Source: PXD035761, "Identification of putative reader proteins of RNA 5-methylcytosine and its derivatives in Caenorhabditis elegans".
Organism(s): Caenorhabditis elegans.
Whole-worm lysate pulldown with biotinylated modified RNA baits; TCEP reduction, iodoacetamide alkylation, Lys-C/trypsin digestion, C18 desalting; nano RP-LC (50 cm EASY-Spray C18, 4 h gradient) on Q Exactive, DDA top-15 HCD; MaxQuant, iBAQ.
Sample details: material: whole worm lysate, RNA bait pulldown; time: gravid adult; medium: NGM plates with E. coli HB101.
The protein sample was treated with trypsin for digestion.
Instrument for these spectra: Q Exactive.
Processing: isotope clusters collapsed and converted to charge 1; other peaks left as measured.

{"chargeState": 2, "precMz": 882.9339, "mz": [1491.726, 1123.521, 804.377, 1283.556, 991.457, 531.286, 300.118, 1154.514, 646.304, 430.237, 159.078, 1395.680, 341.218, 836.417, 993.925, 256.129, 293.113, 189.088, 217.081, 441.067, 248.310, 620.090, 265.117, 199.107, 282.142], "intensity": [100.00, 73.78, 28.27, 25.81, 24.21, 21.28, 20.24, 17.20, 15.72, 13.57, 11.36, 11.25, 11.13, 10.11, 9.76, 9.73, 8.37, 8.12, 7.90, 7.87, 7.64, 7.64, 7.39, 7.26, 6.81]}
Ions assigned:
836.417 y8
1123.521 y11 +SEA
1491.726 y15
256.129 b3-H2O
159.078 internal TG
189.088 internal ST
199.107 internal PT
217.081 internal SE
Sequences that fit:
* SSVPTGISEASSSTTTPR (prob. 0.60)